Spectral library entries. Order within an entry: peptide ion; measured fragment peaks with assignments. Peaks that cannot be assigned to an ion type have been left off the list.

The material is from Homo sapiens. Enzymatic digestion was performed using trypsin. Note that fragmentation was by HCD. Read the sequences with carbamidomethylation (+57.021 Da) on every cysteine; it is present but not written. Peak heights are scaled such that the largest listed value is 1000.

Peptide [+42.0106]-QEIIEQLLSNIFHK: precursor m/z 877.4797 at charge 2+
143.082 : 108 = a1
147.113 : 46 = y1
171.077 : 536 = b1
215.139 : 53 = internal-EI-CO
243.133 : 108 = internal-EI
266.162 : 119 = y2-H2O
284.171 : 187 = y2
285.135 : 62 = internal-FH
300.119 : 1000 = b2
385.208 : 197 = a3
413.204 : 814 = b3
431.241 : 64 = y3
526.287 : 340 = b4
544.323 : 46 = y4
655.331 : 145 = b5
658.365 : 67 = y5
745.399 : 298 = y6
858.483 : 346 = y7
896.468 : 164 = b7
971.566 : 267 = y8
1082.599 : 123 = y9-NH3
1099.626 : 175 = y9
1210.666 : 107 = y10-H2O
1211.664 : 114 = y10-H2O 13C
1228.662 : 346 = y10
1341.755 : 300 = y11
ID confidence: 99%

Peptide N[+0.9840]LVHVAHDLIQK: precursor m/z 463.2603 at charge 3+
110.071 : 302 = imm H
129.102 : 261 = y1-H2O
130.086 : 131 = y1-NH3
147.113 : 138 = y1
201.123 : 1000 = a2
209.139 : 194 = internal-VH-CO
229.118 : 349 = b2
237.134 : 439 = internal-VH
257.160 : 98 = y2-H2O
258.144 : 177 = y2-NH3
275.171 : 104 = y2
336.202 : 122 = internal-VHV
354.201 : 83 = y9+++
377.216 : 103 = y6++
386.708 : 136 = b7++
387.223 : 115 = y10+++
388.257 : 78 = y3
444.221 : 436 = b8++
500.764 : 165 = b9++
501.339 : 119 = y4
530.798 : 435 = y9++
580.332 : 260 = y10++
616.365 : 168 = y5
635.349 : 88 = b6
753.424 : 108 = y6
772.407 : 103 = b7
824.461 : 304 = y7
923.530 : 206 = y8
ID confidence: 99%

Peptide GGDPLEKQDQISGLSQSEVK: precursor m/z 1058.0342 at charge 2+
183.149 : 52 = internal-PL-CO
211.144 : 80 = internal-PL
246.182 : 159 = y2
327.131 : 47 = b4
340.188 : 102 = internal-PLE
440.213 : 105 = b5
462.255 : 162 = y4
468.282 : 91 = internal-PLEK
569.259 : 354 = b6
677.350 : 253 = y6
711.363 : 86 = b14-NH3++
773.903 : 136 = y14++
825.407 : 93 = b8
847.459 : 176 = y8
934.489 : 477 = y9
940.436 : 117 = b9
943.499 : 1000 = y17++
1047.571 : 138 = y10
1049.538 : 228 = parent-NH3++
1175.618 : 52 = y11
1181.581 : 120 = b11
1290.659 : 213 = y12
1400.689 : 78 = y13-H2O
1401.691 : 90 = y13-NH3
1418.712 : 238 = y13
1420.702 : 46 = b14-H2O
1438.728 : 94 = b14
1546.808 : 126 = y14
1547.822 : 145 = y14 13C
ID confidence: 99%

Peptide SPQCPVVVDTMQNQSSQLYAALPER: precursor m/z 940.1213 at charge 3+
101.071 : 116 = imm Q
104.053 : 62 = imm M
175.119 : 143 = y1
226.119 : 44 = internal-PQ
243.109 : 77 = internal-QN
384.188 : 70 = y3-NH3
386.149 : 69 = internal-PQC
401.215 : 1000 = y3
445.187 : 42 = a4
473.182 : 198 = b4
514.299 : 368 = y4
582.271 : 39 = internal-PQCPV
585.336 : 236 = y5
656.373 : 308 = y6
669.302 : 157 = b6
740.378 : 42 = a7
768.371 : 287 = b7
819.436 : 408 = y7
867.440 : 214 = b8
932.520 : 183 = y8
982.466 : 98 = b9
1060.580 : 105 = y9
1065.504 : 51 = b10-H2O
1083.522 : 57 = b10
1147.612 : 156 = y10
1214.554 : 53 = b11
1215.559 : 56 = b11 13C
1234.645 : 210 = y11
1342.615 : 48 = b12
1362.701 : 55 = y12
1476.752 : 50 = y13
ID confidence: 98%